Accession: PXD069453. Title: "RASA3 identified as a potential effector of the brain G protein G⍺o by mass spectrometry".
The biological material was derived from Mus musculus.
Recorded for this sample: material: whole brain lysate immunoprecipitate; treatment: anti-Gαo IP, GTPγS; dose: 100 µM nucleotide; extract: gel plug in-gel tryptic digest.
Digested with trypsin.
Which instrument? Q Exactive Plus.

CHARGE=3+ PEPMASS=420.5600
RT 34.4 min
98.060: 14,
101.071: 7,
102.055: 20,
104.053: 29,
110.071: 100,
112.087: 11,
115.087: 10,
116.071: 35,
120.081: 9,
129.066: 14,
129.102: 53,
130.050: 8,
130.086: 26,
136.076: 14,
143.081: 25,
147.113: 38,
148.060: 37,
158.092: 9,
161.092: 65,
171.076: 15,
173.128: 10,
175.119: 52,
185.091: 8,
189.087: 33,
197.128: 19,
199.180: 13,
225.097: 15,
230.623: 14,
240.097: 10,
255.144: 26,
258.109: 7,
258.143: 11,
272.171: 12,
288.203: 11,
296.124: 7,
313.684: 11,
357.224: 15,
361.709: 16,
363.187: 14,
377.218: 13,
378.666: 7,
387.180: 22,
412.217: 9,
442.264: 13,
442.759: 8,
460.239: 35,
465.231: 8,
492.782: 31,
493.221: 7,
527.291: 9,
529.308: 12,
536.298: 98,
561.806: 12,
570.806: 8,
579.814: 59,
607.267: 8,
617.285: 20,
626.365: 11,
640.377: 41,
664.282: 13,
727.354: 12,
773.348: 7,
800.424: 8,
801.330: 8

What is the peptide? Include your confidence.
  TSSTSRPASLPR (prob. 99%)

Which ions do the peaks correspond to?
175.119 y1 +R | 272.171 y2 +P | 640.377 y6 | 492.782 y9(2+) +TSR | 536.298 y10(2+) +S | 579.814 y11(2+) +S | 189.087 b2 +TS | 158.092 y1-17 | 255.144 y2-17 | 527.291 y10-18(2+) | 570.806 y11-18(2+) | 171.076 b2-18 | 258.109 b3-18 | 161.092 a2 | 112.087 immonium R-17

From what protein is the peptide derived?
Cytospin-A (Specc1l, Q2KN98), residues 921 to 932.

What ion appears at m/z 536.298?
m/z: 536.298 | Ion: y10(2+) | Description: the last 10 residues (STSRPASLPR), charge 2+